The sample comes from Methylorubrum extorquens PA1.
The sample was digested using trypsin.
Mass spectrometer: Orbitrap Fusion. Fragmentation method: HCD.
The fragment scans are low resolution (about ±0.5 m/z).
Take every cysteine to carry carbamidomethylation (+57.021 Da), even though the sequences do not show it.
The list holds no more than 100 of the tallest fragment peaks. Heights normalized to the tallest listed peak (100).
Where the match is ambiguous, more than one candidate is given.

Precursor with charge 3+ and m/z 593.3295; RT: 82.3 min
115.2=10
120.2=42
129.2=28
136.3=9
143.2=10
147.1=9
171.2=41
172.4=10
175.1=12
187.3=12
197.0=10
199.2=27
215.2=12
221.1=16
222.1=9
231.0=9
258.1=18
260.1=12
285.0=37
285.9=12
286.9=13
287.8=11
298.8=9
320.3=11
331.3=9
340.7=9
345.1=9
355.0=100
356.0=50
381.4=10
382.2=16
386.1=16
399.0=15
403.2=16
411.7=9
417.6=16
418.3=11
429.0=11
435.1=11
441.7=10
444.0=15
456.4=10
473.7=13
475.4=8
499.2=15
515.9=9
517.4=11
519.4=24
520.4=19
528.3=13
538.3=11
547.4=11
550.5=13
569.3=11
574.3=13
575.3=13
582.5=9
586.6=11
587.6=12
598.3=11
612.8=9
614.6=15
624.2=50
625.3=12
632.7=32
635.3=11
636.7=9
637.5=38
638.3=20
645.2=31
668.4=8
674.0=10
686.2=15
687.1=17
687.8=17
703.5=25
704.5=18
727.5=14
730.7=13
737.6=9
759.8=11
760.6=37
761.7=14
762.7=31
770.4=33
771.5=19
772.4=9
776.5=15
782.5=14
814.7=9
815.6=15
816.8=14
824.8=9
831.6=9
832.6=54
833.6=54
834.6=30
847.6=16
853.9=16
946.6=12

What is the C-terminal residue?
The residue is lysine (K).

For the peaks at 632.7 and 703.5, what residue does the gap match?
Gap: 70.8 | Match: alanine (A) | Residue mass: 71.0

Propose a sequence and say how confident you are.
1. VVYGQTNAIEALTSAIK (very high)

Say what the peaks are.
| m/z | ion |
|---|---|
| 147.1 | y_1 |
| 331.3 | y_3 |
| 418.3 | y_4 |
| 519.4 | y_5 |
| 632.7 | y_6 |
| 703.5 | y_7 |
| 832.6 | y_8 |
| 199.2 | b_2 |
| 547.4 | b_5 |
| 833.6 | b_8 |
| 946.6 | b_9 |
| 171.2 | a_2 |
| 834.6 | b_8 iso1 |

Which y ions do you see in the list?
y1, y3, y4, y5, y6, y7 and y8.